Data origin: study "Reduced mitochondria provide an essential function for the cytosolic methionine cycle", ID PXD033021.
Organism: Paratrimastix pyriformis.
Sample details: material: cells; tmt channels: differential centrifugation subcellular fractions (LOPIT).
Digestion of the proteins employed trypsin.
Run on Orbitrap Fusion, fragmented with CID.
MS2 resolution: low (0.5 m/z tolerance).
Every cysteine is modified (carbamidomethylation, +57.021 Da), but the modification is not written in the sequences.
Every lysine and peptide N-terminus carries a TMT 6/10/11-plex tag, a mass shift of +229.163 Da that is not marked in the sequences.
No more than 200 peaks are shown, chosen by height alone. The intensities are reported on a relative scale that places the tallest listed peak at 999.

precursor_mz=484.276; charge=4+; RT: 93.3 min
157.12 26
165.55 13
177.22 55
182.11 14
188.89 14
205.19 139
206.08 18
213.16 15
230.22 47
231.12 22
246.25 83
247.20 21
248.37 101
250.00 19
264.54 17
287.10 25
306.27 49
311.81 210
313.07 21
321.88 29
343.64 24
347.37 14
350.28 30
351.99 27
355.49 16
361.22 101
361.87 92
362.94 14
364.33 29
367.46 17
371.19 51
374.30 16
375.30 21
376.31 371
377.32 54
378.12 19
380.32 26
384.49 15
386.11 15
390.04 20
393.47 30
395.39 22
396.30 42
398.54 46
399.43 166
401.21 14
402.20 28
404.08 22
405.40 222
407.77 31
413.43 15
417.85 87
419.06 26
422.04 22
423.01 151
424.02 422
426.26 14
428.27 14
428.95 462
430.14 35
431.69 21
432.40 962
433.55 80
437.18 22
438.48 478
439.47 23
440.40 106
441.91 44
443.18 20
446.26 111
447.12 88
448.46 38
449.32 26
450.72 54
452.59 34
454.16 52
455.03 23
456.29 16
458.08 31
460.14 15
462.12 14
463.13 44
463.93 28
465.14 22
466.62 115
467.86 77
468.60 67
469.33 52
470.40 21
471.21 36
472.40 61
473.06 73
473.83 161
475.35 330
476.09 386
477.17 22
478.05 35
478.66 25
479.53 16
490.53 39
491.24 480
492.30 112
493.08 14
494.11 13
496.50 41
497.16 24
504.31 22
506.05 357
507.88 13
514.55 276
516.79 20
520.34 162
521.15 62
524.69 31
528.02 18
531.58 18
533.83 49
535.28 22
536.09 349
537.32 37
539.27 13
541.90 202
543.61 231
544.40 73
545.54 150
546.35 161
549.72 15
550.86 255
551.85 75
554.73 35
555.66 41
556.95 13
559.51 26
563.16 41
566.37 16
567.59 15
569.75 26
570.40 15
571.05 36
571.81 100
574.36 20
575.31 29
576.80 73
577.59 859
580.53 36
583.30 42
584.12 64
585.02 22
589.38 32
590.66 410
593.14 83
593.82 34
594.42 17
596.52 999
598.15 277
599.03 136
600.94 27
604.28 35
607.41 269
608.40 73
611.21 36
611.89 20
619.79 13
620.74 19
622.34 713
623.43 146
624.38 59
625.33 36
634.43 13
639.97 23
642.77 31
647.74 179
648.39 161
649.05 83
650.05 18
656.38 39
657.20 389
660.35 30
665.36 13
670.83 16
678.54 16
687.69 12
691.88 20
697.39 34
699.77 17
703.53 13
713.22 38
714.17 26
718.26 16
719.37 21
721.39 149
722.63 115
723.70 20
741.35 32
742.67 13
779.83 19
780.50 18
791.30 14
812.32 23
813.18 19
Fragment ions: 622.34 is y3, 491.24 is y2, 657.20 is b10++, 376.31 is y1, 536.09 is y7++, 607.41 is b9++, 550.86 is b8++, 311.81 is y3++, 541.90 is b8-H2O++, 648.39 is b4, 721.39 is y4, 623.43 is y3 iso1, 492.30 is y2 iso1, 361.22 is y4++, 417.85 is y5++, 246.25 is y2++, 535.28 is b3
Plausible peptides:
- FGTITDVHIVMDK, 99%
Intensity explained: 23%
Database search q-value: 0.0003
From protein: Nucleolin S homeolog (PAPYR_8034, A0ABQ8UBH7)
Location: 479-491
Observed mass: 1933.075 Da